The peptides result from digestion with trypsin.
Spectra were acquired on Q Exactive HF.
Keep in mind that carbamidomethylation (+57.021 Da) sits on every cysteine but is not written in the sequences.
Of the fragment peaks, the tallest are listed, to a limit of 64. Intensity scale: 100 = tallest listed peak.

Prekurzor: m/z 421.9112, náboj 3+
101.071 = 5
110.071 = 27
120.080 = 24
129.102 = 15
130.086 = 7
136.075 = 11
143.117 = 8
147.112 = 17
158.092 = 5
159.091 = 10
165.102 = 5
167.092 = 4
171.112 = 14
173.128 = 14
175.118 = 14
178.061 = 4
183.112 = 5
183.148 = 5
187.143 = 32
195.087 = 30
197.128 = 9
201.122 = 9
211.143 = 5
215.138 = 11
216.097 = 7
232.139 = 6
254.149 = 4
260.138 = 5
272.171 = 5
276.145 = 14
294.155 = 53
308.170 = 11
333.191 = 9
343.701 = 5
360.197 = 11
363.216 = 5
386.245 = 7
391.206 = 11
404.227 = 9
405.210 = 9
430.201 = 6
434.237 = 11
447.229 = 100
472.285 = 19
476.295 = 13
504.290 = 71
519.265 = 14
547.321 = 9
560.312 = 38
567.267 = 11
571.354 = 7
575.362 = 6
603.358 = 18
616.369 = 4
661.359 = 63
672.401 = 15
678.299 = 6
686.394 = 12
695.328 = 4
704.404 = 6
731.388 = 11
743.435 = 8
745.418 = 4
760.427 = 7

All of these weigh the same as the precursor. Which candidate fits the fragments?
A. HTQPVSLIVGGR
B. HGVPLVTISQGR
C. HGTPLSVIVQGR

(B)

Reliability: almost certain
Labelled peaks:
| m/z | ion |
|---|---|
| 101.07 | imm(Q) |
| 110.07 | imm(H) |
| 158.09 | y(1)-NH3 |
| 167.09 | a(2) |
| 173.13 | internal VT-CO |
| 175.12 | y(1) |
| 183.11 | internal VT-H2O |
| 183.15 | internal PL-CO |
| 187.14 | internal TI-CO |
| 195.09 | b(2) |
| 197.13 | internal VP |
| 201.12 | internal VT |
| 211.14 | internal PL |
| 215.14 | internal TI |
| 216.10 | internal SQ |
| 232.14 | y(2) |
| 254.15 | internal GVP |
| 276.15 | b(3)-H2O |
| 294.16 | b(3) |
| 343.70 | b(7)-H2O^2 |
| 360.20 | y(3) |
| 391.21 | b(4) |
| 430.20 | y(4)-NH3 |
| 447.23 | y(4) |
| 476.30 | a(5) |
| 504.29 | b(5) |
| 560.31 | y(5) |
| 575.36 | a(6) |
| 603.36 | b(6) |
| 661.36 | y(6) |
| 686.39 | b(7)-H2O |
| 704.40 | b(7) |
| 760.43 | y(7) |